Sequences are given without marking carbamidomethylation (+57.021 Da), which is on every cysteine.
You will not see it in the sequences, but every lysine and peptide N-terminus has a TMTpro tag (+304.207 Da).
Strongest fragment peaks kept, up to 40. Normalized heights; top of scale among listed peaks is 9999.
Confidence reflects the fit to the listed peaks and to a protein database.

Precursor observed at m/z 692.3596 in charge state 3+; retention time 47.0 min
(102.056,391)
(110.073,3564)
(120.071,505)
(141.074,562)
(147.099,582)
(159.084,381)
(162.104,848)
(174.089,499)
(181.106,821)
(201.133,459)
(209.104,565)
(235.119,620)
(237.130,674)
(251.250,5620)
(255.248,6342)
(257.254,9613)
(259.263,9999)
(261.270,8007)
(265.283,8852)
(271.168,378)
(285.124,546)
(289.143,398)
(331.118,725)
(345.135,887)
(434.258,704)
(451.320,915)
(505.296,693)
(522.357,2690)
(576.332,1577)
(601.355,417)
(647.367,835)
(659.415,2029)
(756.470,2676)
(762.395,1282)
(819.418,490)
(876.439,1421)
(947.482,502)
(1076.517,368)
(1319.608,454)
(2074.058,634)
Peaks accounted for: 102.056 [imm E] | 110.073 [imm H] | 434.258 [b1] | 451.320 [y1] | 505.296 [b2] | 522.357 [y2] | 576.332 [b3] | 647.367 [b4] | 659.415 [y3] | 756.470 [y4] | 762.395 [b5] | 819.418 [b6] | 876.439 [b7] | 947.482 [b8] | 1076.517 [b9] | 1319.608 [b11]
Peptide: EAAADGGAEQDPHAK
Estimated probability: 99%
Not ruled out: nothing close
Precursor error: -0.3 ppm; Explained intensity: 26%; Bonds covered: 13 of 14; Peptide ends: one end was not made by the enzyme; Order taken from the database: Q10-D11

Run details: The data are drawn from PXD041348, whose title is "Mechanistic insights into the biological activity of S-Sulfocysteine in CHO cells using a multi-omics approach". The sample analysed here came from Cricetulus griseus. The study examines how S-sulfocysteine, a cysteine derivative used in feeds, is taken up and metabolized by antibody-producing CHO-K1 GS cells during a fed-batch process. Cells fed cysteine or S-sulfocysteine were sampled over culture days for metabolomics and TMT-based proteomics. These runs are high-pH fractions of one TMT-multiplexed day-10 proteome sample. The sample: run type: fraction series; strain: CHO-K1 GS; material: cells; extract: tryptic peptides, high pH reversed-phase fraction; fraction: fraction 1. Enzymatic digestion was performed using trypsin. Mass spectrometer used: timsTOF Pro.